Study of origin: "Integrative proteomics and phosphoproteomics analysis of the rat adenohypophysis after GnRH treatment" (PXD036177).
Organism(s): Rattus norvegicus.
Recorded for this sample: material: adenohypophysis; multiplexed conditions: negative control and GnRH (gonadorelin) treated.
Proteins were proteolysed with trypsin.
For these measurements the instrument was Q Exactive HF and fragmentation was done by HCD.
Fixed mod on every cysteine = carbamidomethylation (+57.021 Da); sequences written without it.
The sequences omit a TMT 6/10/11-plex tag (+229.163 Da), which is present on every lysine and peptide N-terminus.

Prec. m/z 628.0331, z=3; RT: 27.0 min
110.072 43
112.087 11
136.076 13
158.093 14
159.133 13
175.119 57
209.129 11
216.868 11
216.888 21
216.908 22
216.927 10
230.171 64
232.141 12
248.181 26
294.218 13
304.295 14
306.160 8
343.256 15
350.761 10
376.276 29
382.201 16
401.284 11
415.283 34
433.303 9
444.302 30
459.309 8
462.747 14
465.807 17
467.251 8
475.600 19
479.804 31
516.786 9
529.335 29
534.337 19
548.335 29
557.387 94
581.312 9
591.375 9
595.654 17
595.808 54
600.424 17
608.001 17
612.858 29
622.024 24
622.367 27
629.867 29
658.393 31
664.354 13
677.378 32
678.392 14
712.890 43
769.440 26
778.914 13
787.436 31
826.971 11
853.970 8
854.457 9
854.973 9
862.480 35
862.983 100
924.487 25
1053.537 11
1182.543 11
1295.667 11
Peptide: KLEEHEEALLGR (prob. 99%)
Modifications: only the fixed ones; Monoisotopic mass: 1881.0726 Da; Share of listed intensity explained: 43%; Cleavages seen: 11 of 11; Species: Rattus norvegicus; Precursor neutral mass: 1881.077 Da; Stretches of unproven order: none
Ion assignments: y1 +R 175.12, y2 +G 232.14, y6 658.39, y7 +E 787.44, y8 +H 924.49, y8^2+ 462.75, y9 +E 1053.54, y11 +LE 1295.67, b1^2+ +K 294.22, b2^2+ +L 350.76, b3^2+ +E 415.28, b4^2+ +E 479.80, b5^2+ +H 548.34, b6^2+ +E 612.86, b7^2+ +E 677.38, b8^2+ +A 712.89, b9^2+ +L 769.44, y1-NH3 158.09, p-H2O^3+ 622.02, p-NH3^3+ 622.37, imm. H 110.07, imm. R-NH3 112.09, intact tag 230.17